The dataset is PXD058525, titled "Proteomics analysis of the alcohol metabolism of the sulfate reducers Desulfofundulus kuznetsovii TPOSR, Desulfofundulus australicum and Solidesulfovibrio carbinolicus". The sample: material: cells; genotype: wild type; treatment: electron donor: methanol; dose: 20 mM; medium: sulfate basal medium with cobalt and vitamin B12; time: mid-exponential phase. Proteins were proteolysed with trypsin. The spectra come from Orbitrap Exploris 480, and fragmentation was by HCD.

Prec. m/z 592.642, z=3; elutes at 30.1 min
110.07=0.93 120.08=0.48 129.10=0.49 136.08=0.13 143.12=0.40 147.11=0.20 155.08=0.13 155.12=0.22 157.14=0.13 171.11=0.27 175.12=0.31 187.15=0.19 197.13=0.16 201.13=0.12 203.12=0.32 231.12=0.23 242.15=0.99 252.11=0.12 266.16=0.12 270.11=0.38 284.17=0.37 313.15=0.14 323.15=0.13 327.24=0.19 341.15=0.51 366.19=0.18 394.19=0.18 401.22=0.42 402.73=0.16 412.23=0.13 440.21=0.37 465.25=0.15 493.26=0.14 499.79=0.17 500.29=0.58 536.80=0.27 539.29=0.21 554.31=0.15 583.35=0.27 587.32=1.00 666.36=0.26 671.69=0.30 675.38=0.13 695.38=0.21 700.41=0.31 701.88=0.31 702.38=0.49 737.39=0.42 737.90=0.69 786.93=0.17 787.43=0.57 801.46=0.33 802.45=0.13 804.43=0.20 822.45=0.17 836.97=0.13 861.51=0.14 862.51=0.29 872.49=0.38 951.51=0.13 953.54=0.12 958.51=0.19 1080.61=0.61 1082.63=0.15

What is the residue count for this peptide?
It contains 17 residues.

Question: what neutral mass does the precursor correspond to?
1774.904 Da; that is (m/z − 1.00728) times 3.

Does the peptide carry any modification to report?
No.

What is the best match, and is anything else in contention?
VMEYAGPGVATLSVPER (confidence 0.99)

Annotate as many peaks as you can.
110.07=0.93[none] 120.08=0.48[none] 129.10=0.49[none] 136.08=0.13[imm. Y] 143.12=0.40[none] 147.11=0.20[none] 155.08=0.13[none] 155.12=0.22[none] 157.14=0.13[none] 171.11=0.27[none] 175.12=0.31[y1] 187.15=0.19[none] 197.13=0.16[none] 201.13=0.12[none] 203.12=0.32[a2] 231.12=0.23[b2] 242.15=0.99[none] 252.11=0.12[none] 266.16=0.12[none] 270.11=0.38[none] 284.17=0.37[none] 313.15=0.14[none] 323.15=0.13[none] 327.24=0.19[none] 341.15=0.51[none] 366.19=0.18[none] 394.19=0.18[none] 401.22=0.42[y3] 402.73=0.16[none] 412.23=0.13[none] 440.21=0.37[none] 465.25=0.15[none] 493.26=0.14[none] 499.79=0.17[none] 500.29=0.58[y4] 536.80=0.27[none] 539.29=0.21[none] 554.31=0.15[y11-H2O++] 583.35=0.27[none] 587.32=1.00[y5] 666.36=0.26[none] 671.69=0.30[none] 675.38=0.13[none] 695.38=0.21[none] 700.41=0.31[y6] 701.88=0.31[none] 702.38=0.49[none] 737.39=0.42[none] 737.90=0.69[none] 786.93=0.17[none] 787.43=0.57[none] 801.46=0.33[y7] 802.45=0.13[none] 804.43=0.20[none] 822.45=0.17[none] 836.97=0.13[none] 861.51=0.14[none] 862.51=0.29[none] 872.49=0.38[y8] 951.51=0.13[none] 953.54=0.12[y9-H2O] 958.51=0.19[none] 1080.61=0.61[none] 1082.63=0.15[none]

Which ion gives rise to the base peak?
m/z 587.32 corresponds to y5, i.e. the last 5 residues (SVPER), charge 1+.

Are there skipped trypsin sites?
The peptide contains none.